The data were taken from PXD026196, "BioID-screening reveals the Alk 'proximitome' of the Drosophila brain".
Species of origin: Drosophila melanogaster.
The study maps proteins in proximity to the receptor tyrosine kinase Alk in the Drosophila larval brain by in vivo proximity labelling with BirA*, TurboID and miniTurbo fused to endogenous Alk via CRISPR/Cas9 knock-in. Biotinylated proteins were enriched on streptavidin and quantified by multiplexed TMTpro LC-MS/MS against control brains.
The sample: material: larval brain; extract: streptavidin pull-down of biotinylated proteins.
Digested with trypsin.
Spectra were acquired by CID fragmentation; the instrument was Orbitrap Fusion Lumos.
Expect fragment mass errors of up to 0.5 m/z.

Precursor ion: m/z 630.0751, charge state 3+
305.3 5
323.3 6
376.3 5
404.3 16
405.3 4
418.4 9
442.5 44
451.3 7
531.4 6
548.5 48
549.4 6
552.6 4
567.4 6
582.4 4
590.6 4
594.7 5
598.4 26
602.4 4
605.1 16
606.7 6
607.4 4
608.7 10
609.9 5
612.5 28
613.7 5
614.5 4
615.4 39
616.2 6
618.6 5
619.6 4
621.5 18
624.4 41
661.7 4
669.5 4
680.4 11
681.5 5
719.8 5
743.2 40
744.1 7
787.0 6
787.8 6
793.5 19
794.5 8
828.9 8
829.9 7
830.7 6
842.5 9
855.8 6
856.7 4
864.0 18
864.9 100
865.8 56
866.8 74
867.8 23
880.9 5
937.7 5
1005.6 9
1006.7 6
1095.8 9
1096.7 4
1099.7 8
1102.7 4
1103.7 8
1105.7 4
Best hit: (+304.21)-VYLLPDK(+304.21)K(+304.21) [98%]
PTMs: a TMTpro tag on the N-terminus, a TMTpro tag on K7 and a TMTpro tag on K8
Calculated monoisotopic mass: 1887.2015 Da
Explained intensity: 34%
Protein match: Synaptotagmin 1 (Syt1, P21521)
Protein positions: 234-241
Organism: Drosophila melanogaster
Precursor neutral mass: 1887.203 Da
Assigned peaks: {"a1": 376.3, "b1": 404.3, "b1+i": 405.3, "y2(2+)": 442.5, "y1": 451.3, "y4(2+)": 548.5, "b2": 567.4, "y5(2+)": 605.1, "precursor-18(3+)": 624.4, "y6(2+)": 661.7, "b3": 680.4, "b3+i": 681.5, "y7(2+)": 743.2, "b4": 793.5, "b4+i": 794.5, "b6": 1005.6, "b6+i": 1006.7, "y4": 1095.8, "y4+i": 1096.7}